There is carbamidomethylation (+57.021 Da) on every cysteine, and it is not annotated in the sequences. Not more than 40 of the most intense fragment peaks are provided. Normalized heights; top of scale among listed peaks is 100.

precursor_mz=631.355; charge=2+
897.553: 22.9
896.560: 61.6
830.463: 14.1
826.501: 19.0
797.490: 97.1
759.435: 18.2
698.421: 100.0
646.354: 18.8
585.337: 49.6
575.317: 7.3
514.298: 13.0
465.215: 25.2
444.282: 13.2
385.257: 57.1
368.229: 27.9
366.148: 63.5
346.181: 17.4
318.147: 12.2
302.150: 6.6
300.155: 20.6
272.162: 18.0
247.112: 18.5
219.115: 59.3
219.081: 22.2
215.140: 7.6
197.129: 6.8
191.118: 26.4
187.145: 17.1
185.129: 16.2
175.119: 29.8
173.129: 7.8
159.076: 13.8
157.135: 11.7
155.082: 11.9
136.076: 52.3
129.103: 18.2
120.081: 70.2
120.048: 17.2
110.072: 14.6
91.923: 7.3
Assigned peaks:
* 175.119 = y1+ +R
* 385.257 = y3+ +PL
* 514.298 = y4+ +E
* 585.337 = y5+ +A
* 698.421 = y6+ +I
* 797.490 = y7+ +V
* 896.560 = y8+ +V
* 219.115 = b2+ +FA
* 366.148 = b3+ +M[+15.9949]
* 465.215 = b4+ +V
* 368.229 = y3-NH3+
* 302.150 = b3-CH4SO+
* 191.118 = a2+
* 157.135 = int. IA-CO
* 185.129 = int. IA
* 219.081 = int. AM[+15.9949]
* 247.112 = int. M[+15.9949]V
* 318.147 = int. AM[+15.9949]V
* 346.181 = int. M[+15.9949]VV
* 120.081 = imm F
Assignment: FAM[+15.9949]VVIAEPLR
How sure: 99%
Competing matches: -
Formula: C58H96N14O15S
Cleavages seen: 8 of 10
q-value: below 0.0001
Observed mass: 1260.695 Da
Order not fixed by the main ion series: F1-A2, P9-L10

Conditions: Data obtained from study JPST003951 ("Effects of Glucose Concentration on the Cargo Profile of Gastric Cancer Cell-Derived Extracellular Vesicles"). Biological source: Mus musculus. Sample details: strain: GAN-KP gastric cancer cells; material: extracellular vesicles from conditioned medium. The protease here was trypsin. The spectra were recorded on Q Exactive.